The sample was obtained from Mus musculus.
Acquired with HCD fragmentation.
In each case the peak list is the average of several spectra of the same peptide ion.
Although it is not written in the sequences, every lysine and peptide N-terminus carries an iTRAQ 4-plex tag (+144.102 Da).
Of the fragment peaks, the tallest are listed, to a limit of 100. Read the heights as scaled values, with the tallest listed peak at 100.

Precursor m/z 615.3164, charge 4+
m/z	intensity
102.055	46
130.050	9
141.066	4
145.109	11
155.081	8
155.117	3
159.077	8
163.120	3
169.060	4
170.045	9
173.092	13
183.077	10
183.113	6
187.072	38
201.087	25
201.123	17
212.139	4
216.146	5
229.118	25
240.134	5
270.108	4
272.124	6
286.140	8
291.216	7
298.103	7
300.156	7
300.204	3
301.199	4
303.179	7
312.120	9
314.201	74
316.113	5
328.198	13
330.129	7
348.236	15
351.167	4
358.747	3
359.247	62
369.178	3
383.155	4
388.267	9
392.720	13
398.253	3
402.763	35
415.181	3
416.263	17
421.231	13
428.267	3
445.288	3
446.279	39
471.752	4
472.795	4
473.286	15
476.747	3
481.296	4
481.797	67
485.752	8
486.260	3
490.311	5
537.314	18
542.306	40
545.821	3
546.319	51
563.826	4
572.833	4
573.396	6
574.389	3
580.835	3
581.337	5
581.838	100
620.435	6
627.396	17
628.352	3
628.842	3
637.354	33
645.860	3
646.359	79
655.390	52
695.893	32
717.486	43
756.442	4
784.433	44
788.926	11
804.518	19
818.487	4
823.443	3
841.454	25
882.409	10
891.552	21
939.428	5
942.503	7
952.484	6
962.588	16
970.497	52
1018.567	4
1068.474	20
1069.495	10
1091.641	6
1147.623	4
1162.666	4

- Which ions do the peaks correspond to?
  291.22 y1
348.24 y2
620.44 y3
717.49 y4
359.25 y4 2+
804.52 y5
402.76 y5 2+
891.55 y6
446.28 y6 2+
962.59 y7
481.80 y7 2+
546.32 y8 2+
1162.67 y9
581.84 y9 2+
646.36 y10 2+
695.89 y11 2+
788.93 y13 2+
216.15 b1
303.18 b2
416.26 b3
473.29 b4
882.41 b7
939.43 b8
1068.47 b9
472.80 y7-H2O 2+
537.31 y8-H2O 2+
572.83 y9-H2O 2+
637.35 y10-H2O 2+
398.25 b3-H2O
542.31 b5-H3PO4
655.39 b6-H3PO4
784.43 b7-H3PO4
841.45 b8-H3PO4
970.50 b9-H3PO4
388.27 a3
445.29 a4
141.07 internal AS-H2O
159.08 internal AS
169.06 internal EG-H2O
173.09 internal EA-CO
183.08 internal EA-H2O
183.11 internal SL-H2O
187.07 internal EG
201.09 internal EA
201.12 internal SL
229.12 internal EV
272.12 internal AEA
286.14 internal GEV
298.10 internal EGE-H2O
300.16 internal LEG
312.12 internal EAE-H2O
316.11 internal EGE
330.13 internal EAE
415.18 internal EGEV
102.06 immonium E
145.11 whole tag
1069.50 b9 isotope

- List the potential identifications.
  ASLGS(+79.97)LEGEVEAEASSPKGK [99%]